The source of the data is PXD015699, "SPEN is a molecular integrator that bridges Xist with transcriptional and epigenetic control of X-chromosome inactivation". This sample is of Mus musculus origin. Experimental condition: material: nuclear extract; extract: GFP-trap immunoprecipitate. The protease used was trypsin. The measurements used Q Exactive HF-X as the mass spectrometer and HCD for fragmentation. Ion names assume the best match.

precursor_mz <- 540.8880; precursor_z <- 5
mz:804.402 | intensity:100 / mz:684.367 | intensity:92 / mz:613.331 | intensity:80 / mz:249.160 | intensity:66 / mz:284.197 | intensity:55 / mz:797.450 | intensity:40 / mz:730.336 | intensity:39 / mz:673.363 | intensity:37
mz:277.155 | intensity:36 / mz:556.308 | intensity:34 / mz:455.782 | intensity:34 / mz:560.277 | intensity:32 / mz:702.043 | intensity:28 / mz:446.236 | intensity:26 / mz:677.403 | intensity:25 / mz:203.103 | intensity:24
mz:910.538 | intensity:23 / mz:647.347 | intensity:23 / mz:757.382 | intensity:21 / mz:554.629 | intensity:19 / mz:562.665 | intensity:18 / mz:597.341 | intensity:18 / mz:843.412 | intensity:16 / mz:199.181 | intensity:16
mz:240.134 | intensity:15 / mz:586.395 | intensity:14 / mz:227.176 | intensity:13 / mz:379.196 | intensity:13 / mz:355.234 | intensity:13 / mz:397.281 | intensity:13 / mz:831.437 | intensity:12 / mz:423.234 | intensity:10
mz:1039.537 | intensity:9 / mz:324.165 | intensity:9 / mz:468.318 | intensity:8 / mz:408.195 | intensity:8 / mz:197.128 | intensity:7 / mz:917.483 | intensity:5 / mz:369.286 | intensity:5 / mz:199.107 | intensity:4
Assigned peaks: 455.782 y8(2+) | 597.341 y11(2+) +GPE | 831.437 y17(2+) | 554.629 y17(3+) | 730.336 b6 | 843.412 b7 +L | 1039.537 b9 +PV
Suggested sequence: RESEVELPVPGAGADGPEPGLSKRPR
Reliability: about even, 60%
Close rivals: something unlisted (about even, 40%)
Further peaks fit a co-eluting peptide: YIMLNPSSR/2 at m/z 540.78, with 277.155 b2 | 408.195 b3 | 446.236 y4 | 560.277 y5 | 673.363 y6 | 804.402 y7 | 917.483 y8